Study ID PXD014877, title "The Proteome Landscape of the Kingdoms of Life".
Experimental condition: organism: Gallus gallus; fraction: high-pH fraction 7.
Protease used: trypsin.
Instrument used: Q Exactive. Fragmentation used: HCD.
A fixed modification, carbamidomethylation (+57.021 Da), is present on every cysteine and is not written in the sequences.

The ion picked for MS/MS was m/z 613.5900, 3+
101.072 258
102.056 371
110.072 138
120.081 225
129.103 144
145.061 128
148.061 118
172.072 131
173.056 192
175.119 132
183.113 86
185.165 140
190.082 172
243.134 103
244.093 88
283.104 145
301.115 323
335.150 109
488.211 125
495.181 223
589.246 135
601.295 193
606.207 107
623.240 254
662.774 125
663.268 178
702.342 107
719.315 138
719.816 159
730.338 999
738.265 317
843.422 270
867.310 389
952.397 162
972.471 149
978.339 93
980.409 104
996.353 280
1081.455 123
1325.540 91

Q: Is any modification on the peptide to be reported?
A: No, none.

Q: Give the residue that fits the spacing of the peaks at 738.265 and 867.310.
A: Here the gap is 129.045, a match for glutamate (E) with its residue mass of 129.043.

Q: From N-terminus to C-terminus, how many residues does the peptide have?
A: Its length is 14 residues.

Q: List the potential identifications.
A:
1. SRDELEIEEDQCCR [0.99]

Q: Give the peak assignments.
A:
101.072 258 imm(Q)
102.056 371 imm(E)
110.072 138 unknown
120.081 225 unknown
129.103 144 unknown
145.061 128 unknown
148.061 118 unknown
172.072 131 unknown
173.056 192 unknown
175.119 132 y1
183.113 86 unknown
185.165 140 unknown
190.082 172 unknown
243.134 103 int(EL)
244.093 88 int(DQ)
283.104 145 unknown
301.115 323 unknown
335.150 109 y2
488.211 125 b4
495.181 223 y3
589.246 135 unknown
601.295 193 b5
606.207 107 y4-NH3
623.240 254 y4
662.774 125 unknown
663.268 178 unknown
702.342 107 a6
719.315 138 unknown
719.816 159 unknown
730.338 999 b6
738.265 317 y5
843.422 270 b7
867.310 389 y6
952.397 162 unknown
972.471 149 b8
978.339 93 y7-H2O
980.409 104 unknown
996.353 280 y7
1081.455 123 unknown
1325.540 91 unknown

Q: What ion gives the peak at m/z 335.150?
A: m/z 335.150 = y2; the last 2 residues (CR), charge 1+.